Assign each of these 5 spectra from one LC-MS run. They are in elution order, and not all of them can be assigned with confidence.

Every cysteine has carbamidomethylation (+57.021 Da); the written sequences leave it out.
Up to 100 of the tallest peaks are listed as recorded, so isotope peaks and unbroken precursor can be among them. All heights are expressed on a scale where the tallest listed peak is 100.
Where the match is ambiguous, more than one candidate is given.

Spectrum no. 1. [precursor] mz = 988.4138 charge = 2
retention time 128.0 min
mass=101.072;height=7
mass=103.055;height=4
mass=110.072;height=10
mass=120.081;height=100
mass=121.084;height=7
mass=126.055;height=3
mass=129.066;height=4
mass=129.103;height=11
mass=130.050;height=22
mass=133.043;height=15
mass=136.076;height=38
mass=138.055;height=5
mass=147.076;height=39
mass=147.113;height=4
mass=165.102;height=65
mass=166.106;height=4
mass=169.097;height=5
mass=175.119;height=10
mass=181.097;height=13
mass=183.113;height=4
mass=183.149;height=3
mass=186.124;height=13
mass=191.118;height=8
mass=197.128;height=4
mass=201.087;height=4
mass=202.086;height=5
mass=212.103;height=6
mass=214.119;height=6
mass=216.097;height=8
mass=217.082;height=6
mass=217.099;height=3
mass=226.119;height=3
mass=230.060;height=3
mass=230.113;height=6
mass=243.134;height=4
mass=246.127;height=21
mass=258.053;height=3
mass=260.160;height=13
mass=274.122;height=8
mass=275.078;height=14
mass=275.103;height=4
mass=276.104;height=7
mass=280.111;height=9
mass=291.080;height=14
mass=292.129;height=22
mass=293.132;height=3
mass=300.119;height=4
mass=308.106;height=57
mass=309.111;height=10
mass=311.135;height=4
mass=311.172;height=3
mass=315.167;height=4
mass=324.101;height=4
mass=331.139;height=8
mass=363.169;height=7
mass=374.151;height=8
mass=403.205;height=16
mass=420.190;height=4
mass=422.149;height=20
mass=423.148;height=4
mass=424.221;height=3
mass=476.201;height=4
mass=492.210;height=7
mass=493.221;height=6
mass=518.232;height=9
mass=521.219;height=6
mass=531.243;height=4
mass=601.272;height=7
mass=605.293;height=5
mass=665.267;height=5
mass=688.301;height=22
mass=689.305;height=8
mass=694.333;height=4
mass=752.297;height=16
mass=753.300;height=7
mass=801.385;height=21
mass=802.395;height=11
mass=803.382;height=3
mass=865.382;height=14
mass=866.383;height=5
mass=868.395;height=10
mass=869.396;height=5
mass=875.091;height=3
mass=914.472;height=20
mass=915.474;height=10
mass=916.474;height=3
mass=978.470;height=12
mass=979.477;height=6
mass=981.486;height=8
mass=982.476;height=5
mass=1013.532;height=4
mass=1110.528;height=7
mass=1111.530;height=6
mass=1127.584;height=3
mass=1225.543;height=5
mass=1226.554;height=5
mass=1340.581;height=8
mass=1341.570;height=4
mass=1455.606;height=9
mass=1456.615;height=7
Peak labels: 101.072: imm(Q) | 120.081: imm(F) | 121.084: imm(F) isotope | 129.066: y1-H2O+ | 130.050: y1-NH3+ | 133.043: imm(C(cam)) | 136.076: imm(Y) | 147.076: y1+ | 243.134: y2-NH3+ | 260.160: y2+ | 280.111: a2+ | 308.106: b2+ | 309.111: b2+ isotope | 374.151: internal CNV | 420.190: y3+ | 422.149: b3+ | 493.221: a4+ | 521.219: b4+ | 868.395: y6+ | 869.396: y6+ isotope | 981.486: y7+ | 1110.528: y8+ | 1111.530: y8+ isotope | 1225.543: y9+ | 1226.554: y9+ isotope | 1340.581: y10+ | 1455.606: y11+ | 1456.615: y11+ isotope
ID: FCNVDDDELREYCIQ
How sure: 99%
Bonds covered: 11 of 14; Precursor neutral mass: 1974.813 Da

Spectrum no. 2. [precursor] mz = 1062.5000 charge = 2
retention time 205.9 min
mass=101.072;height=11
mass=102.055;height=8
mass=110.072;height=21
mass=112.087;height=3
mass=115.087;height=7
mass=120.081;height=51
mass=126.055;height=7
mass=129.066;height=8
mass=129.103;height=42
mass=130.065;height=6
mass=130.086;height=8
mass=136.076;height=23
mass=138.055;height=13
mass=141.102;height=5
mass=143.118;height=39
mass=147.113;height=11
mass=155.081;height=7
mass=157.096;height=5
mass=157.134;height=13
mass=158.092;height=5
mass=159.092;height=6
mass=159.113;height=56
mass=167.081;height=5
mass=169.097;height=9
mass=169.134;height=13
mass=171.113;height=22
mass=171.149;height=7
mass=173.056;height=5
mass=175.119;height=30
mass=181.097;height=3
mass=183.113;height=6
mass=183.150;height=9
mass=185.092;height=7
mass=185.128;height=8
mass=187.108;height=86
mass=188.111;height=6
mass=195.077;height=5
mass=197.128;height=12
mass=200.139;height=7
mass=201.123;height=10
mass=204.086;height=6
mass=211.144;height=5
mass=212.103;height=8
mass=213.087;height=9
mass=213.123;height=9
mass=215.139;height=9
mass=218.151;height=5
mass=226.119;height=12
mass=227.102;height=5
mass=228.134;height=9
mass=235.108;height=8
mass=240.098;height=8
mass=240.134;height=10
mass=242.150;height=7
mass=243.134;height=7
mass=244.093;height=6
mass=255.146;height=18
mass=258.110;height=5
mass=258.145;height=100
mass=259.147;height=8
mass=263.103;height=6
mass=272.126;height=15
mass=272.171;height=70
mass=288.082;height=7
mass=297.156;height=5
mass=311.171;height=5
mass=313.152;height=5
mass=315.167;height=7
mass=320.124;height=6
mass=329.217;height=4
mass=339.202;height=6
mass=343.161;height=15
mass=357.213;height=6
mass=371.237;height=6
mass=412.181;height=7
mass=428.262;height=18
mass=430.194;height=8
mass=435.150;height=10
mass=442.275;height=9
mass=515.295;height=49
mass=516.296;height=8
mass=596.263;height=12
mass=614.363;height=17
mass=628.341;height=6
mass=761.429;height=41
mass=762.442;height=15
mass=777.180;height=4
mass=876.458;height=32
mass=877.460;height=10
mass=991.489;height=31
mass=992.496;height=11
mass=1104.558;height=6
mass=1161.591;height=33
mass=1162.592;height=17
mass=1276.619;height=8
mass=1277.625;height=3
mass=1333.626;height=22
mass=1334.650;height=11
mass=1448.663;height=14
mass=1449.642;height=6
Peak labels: 112.087: imm(R-NH3) | 120.081: imm(F) | 129.103: internal VG-CO | 143.118: internal VA-CO | 157.096: internal VG | 158.092: y1-NH3+ | 159.113: a2+ | 169.097: b2-H2O+ | 169.134: internal VP-CO | 171.113: internal VA | 173.056: internal GD | 175.119: y1+ | 187.108: b2+ | 188.111: b2+ isotope | 197.128: internal VP | 228.134: internal AVG | 235.108: internal DF-CO | 240.134: b3-H2O+ | 255.146: y2-NH3+ | 258.145: b3+ | 259.147: b3+ isotope | 263.103: internal DF | 272.126: internal VGD | 272.171: y2+ | 288.082: internal N(deam)GD | 320.124: internal GDF | 329.217: a4+ | 339.202: b4-H2O+ | 343.161: internal AVGD | 357.213: b4+ | 371.237: y3+ | 428.262: y4+ | 435.150: internal GDFN(deam) | 515.295: y5+ | 516.296: y5+ isotope | 614.363: y6+ | 761.429: y7+ | 876.458: y8+ | 877.460: y8+ isotope | 991.489: y9+ | 992.496: y9+ isotope | 1161.591: y11+ | 1162.592: y11+ isotope | 1276.619: y12+ | 1277.625: y12+ isotope | 1448.663: y14+
ID: SVAVGDFN(deam)GDGIDDFVSGVPR
How sure: 99%
Bonds covered: 15 of 20; Precursor neutral mass: 2122.985 Da

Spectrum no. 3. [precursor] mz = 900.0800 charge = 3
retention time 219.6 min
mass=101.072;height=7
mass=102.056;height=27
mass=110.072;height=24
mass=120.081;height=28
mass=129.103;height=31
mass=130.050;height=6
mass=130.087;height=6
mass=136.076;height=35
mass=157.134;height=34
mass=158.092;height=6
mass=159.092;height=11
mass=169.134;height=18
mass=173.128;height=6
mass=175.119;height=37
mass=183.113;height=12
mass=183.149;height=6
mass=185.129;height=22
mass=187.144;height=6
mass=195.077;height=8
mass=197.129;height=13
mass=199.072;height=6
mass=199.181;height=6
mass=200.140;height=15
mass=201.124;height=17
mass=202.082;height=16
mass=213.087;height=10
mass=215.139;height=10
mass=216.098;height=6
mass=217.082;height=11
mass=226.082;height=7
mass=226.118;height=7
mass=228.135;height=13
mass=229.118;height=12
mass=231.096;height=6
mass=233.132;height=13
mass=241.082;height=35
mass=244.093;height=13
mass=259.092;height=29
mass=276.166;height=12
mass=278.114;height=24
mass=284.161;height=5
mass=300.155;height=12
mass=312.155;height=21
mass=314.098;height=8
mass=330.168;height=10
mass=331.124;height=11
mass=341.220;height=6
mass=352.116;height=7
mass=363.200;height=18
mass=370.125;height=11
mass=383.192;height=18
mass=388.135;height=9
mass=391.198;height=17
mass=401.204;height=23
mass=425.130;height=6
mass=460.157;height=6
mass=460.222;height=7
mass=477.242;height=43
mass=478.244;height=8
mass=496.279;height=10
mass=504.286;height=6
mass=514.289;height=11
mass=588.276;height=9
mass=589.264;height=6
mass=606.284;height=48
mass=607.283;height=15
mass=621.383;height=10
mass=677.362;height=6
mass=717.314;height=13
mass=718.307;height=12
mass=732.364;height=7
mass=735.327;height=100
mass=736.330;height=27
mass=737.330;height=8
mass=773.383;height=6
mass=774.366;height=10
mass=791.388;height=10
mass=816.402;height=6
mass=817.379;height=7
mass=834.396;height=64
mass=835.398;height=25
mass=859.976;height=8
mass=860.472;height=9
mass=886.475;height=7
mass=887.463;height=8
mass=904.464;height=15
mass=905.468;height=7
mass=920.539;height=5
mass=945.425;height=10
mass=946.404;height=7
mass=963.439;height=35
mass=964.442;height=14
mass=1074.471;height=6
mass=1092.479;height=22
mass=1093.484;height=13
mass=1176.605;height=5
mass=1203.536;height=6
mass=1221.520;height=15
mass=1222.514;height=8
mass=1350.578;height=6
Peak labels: 102.056: imm(E) | 136.076: imm(Y) | 157.134: a2+ | 158.092: y1-NH3+ | 173.128: internal IS-CO | 175.119: y1+ | 183.113: internal IS-H2O | 185.129: b2+ | 187.144: internal TL-CO | 197.129: internal TL-H2O | 199.072: internal DT-H2O | 200.140: internal NI-CO | 201.124: internal IS | 202.082: internal NS | 215.139: internal TL | 216.098: internal EN-CO | 217.082: internal DT | 226.082: internal EN-H2O | 228.135: internal NI | 229.118: internal LD | 231.096: internal EE-CO | 241.082: internal EE-H2O | 244.093: internal EN | 259.092: internal EE | 276.166: y2+ | 278.114: internal YN | 300.155: b3+ | 312.155: internal LDT-H2O | 330.168: internal LDT | 331.124: internal ENS | 341.220: internal NII | 363.200: y3+ | 370.125: internal EEE-H2O | 383.192: b4-H2O+ | 388.135: internal EEE | 391.198: internal LYN | 401.204: b4+ | 460.222: y4-NH3+ | 477.242: y4+ | 478.244: y4+ isotope | 496.279: b5-H2O+ | 514.289: b5+ | 588.276: y5-H2O+ | 589.264: y5-NH3+ | 606.284: y5+ | 607.283: y5+ isotope | 717.314: y6-H2O+ | 718.307: y6-NH3+ | 735.327: y6+ | 736.330: y6+ isotope | 737.330: y6+ 2nd isotope | 773.383: b7-H2O+ | 774.366: b7-NH3+ | 791.388: b7+ | 817.379: y7-NH3+ | 834.396: y7+ | 835.398: y7+ isotope | 886.475: b8-H2O+ | 887.463: b8-NH3+ | 945.425: y8-H2O+ | 946.404: y8-NH3+ | 963.439: y8+ | 964.442: y8+ isotope | 1074.471: y9-H2O+ | 1092.479: y9+ | 1093.484: y9+ isotope | 1221.520: y10+ | 1222.514: y10+ isotope | 1350.578: y11+
ID: ALDTLYNIISN(deam)EEEEEVEENSTR
How sure: 95%
Bonds covered: 16 of 22; Precursor neutral mass: 2697.218 Da

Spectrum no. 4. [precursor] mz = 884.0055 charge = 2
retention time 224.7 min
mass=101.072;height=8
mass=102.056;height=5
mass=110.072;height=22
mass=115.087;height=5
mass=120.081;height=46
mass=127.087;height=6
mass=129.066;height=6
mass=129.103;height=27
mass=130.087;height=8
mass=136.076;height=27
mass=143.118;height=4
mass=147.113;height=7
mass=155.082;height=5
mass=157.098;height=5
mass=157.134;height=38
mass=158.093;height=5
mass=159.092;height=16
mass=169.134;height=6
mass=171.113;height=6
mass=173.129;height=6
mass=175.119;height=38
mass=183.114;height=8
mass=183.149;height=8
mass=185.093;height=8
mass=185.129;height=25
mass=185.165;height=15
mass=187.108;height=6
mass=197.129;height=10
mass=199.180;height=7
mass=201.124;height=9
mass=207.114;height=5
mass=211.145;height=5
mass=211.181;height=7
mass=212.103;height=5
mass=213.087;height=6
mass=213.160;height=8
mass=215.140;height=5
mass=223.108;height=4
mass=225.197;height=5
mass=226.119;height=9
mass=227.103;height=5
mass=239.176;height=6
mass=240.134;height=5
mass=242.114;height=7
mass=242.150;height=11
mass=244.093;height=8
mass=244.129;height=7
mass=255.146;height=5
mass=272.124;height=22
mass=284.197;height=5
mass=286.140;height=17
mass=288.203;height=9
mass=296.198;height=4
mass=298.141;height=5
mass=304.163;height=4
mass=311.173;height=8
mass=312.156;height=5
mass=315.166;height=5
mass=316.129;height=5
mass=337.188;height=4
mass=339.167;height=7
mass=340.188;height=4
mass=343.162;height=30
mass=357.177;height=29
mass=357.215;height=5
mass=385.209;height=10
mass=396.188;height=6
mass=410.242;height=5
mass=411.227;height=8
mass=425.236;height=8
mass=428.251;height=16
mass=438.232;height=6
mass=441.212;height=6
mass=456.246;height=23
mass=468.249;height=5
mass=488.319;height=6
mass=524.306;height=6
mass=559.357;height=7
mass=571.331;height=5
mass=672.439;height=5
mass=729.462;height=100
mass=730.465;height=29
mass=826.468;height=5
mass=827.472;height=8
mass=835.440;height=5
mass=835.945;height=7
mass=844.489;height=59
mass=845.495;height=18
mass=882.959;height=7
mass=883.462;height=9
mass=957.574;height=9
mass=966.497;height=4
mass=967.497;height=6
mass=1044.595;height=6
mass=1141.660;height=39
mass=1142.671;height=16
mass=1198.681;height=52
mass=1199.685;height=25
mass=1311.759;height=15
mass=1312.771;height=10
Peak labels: 127.087: internal GP-CO | 143.118: internal IG-CO | 155.082: internal GP | 157.098: internal PS-CO | 157.134: a2+ | 158.093: y1-NH3+ | 171.113: internal IG | 173.129: internal SI-CO | 175.119: y1+ | 183.114: internal SI-H2O | 185.093: internal PS | 185.129: b2+ | 185.165: internal VL-CO | 201.124: internal SI | 213.160: internal VL | 242.114: internal GPS | 242.150: b3+ | 272.124: internal GDV | 286.140: internal IGD | 288.203: y2+ | 339.167: b4-H2O+ | 357.177: b4+ | 385.209: internal IGDV | 428.251: a5+ | 438.232: b5-H2O+ | 456.246: b5+ | 488.319: y4+ | 559.357: y5+ | 571.331: y11++ | 672.439: y6+ | 729.462: y7+ | 730.465: y7+ isotope | 844.489: y8+ | 845.495: y8+ isotope | 957.574: y9+ | 1044.595: y10+ | 1141.660: y11+ | 1142.671: y11+ isotope | 1198.681: y12+ | 1199.685: y12+ isotope | 1311.759: y13+ | 1312.771: y13+ isotope
ID: AIGDVLGPSIN(deam)GLASLIR
How sure: 99%
Bonds covered: 15 of 17; Precursor neutral mass: 1765.996 Da

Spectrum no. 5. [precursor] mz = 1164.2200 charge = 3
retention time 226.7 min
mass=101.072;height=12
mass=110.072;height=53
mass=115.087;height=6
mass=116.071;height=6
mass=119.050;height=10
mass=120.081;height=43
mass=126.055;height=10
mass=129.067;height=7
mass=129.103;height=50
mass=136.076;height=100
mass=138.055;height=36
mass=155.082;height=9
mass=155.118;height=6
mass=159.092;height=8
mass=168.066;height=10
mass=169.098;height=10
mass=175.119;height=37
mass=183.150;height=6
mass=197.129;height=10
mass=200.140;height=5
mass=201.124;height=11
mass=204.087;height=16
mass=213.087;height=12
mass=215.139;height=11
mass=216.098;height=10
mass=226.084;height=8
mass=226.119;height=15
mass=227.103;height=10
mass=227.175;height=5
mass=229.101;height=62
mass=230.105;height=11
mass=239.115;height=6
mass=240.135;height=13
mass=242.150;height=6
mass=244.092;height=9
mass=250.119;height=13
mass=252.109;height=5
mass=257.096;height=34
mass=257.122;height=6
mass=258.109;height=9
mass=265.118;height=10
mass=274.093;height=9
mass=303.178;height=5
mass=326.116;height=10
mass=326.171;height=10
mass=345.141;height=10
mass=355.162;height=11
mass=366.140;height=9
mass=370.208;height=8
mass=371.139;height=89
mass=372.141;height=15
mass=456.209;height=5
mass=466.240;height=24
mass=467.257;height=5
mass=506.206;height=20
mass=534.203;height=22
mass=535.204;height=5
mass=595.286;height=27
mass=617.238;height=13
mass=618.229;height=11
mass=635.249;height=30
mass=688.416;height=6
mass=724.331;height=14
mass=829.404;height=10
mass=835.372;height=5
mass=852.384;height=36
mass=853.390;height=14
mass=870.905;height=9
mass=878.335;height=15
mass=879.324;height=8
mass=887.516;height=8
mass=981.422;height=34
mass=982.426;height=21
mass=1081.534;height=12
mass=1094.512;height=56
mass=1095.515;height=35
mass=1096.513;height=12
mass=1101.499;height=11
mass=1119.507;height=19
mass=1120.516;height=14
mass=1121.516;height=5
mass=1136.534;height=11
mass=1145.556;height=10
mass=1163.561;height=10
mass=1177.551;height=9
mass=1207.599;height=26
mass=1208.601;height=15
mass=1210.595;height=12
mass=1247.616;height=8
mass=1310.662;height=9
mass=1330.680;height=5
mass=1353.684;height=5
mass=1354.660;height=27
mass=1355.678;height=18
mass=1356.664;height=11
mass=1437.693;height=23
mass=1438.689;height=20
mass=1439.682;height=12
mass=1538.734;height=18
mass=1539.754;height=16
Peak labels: 101.072: imm(Q) | 110.072: imm(H) | 120.081: imm(F) | 136.076: imm(Y) | 175.119: y1+ | 216.098: internal TN | 226.084: internal NE-H2O | 227.175: internal IL | 239.115: internal HT | 242.150: internal LQ | 244.092: internal NE | 258.109: internal EQ | 265.118: internal YT | 303.178: y2+ | 345.141: internal TNE | 370.208: internal LQQ | 371.139: b3-NH3+ | 372.141: b3-NH3+ isotope | 466.240: y3+ | 534.203: b4-NH3+ | 535.204: b4-NH3+ isotope | 595.286: y4+ | 635.249: b5-NH3+ | 724.331: y5+ | 835.372: y6-NH3+ | 852.384: y6+ | 853.390: y6+ isotope | 878.335: b7-NH3+ | 981.422: y7+ | 982.426: y7+ isotope | 1094.512: y8+ | 1095.515: y8+ isotope | 1096.513: y8+ 2nd isotope | 1119.507: b9-NH3+ | 1120.516: b9-NH3+ isotope | 1121.516: b9-NH3+ 2nd isotope | 1136.534: b9+ | 1207.599: y9+ | 1208.601: y9+ isotope | 1354.660: y10+
ID: CINYTNEKLQQLFN(deam)HTMFILEQEEYQR
How sure: 30%
Next best: CINYTNEKLQQ(deam)LFNHTMFILEQEEYQR (15%); CINYTN(deam)EKLQQLFNHTMFILEQEEYQR (15%); CIN(deam)YTNEKLQQLFNHTMFILEQEEYQR (15%)
Localization is not certain.
Precursor neutral mass: 3489.638 Da

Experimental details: The origin of the sample is Homo sapiens. Sample conditions: material: primary fibroblasts; treatment: interleukin 1-beta; extract: cytoplasmic fraction; method: Q Exactive, data-dependent, label-free. The experiment used HCD for fragmentation.